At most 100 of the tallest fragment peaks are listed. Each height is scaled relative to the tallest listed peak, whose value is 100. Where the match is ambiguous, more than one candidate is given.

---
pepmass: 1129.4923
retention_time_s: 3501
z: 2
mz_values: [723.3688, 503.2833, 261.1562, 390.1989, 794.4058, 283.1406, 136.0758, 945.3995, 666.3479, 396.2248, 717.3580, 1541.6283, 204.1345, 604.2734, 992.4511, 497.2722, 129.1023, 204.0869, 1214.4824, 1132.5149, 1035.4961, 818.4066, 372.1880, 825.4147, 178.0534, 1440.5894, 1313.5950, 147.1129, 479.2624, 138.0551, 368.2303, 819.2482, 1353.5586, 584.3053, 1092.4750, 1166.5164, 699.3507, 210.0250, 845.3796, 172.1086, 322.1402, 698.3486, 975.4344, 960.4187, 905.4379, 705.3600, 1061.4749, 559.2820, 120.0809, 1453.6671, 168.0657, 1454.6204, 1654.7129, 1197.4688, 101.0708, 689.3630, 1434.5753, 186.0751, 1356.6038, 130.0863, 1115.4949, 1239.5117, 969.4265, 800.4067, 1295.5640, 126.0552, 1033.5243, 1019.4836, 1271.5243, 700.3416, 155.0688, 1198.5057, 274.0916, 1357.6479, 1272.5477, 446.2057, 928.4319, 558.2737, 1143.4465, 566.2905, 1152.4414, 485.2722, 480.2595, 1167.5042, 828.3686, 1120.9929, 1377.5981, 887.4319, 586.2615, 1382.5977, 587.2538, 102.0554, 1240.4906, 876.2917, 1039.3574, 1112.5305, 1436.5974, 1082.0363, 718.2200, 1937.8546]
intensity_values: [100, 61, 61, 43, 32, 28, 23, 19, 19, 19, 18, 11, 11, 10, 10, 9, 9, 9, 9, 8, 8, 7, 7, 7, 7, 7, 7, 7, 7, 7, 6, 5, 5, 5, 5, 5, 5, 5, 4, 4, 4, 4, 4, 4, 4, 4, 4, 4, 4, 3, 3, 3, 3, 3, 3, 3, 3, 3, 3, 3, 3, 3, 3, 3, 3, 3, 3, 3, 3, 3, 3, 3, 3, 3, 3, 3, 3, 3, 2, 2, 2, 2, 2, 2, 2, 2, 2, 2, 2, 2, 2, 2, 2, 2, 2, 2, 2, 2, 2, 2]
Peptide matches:
1) SAYPGQITSNM(ox)FC(triox)AGYLEGGK (prob. 90%)
Molecular formula: C96H144N24O35S2
Monoisotopic mass: 2256.9667 Da
Error: +1.5 ppm
What each peak is:
| m/z | ion |
|---|---|
| 723.37 | y7+ |
| 503.28 | y5+ |
| 261.16 | y3+ |
| 390.20 | y4+ |
| 794.41 | y8+ |
| 283.14 | int. PGQ |
| 136.08 | imm. Y |
| 945.40 | y9+ |
| 666.35 | y6+ |
| 396.22 | int. PGQI |
| 717.36 | b7+ |
| 1541.63 | y14+ |
| 204.13 | y2+ |
| 604.27 | b6+ |
| 497.27 | int. PGQIT |
| 129.10 | y1-H2O+ |
| 818.41 | b8+ |
| 372.19 | y4-H2O+ |
| 1440.59 | y13+ |
| 1313.60 | b12+ |
| 147.11 | y1+ |
| 1353.56 | y12+ |
| 584.31 | int. PGQITS |
| 1092.48 | y10+ |
| 1166.52 | b11+ |
| 699.35 | b7-H2O+ |
| 322.14 | b3+ |
| 960.42 | y18-NH3++ |
| 905.44 | b9+ |
| 705.36 | y7-H2O+ |
| 120.08 | imm. F |
| 1654.71 | y15+ |
| 101.07 | imm. Q |
| 689.36 | a7+ |
| 130.09 | y1-NH3+ |
| 1239.51 | y11+ |
| 1295.56 | b12-H2O+ |
| 1019.48 | b10+ |
| 446.21 | int. YPGQ |
| 485.27 | y5-H2O+ |
| 887.43 | b9-H2O+ |
| 586.26 | b6-H2O+ |
| 102.06 | imm. E |

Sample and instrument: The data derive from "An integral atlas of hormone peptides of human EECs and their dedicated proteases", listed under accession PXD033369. Source species: Homo sapiens. Sample conditions: genotype: wild type. enzyme=trypsin. The spectra were recorded on Orbitrap Exploris 480.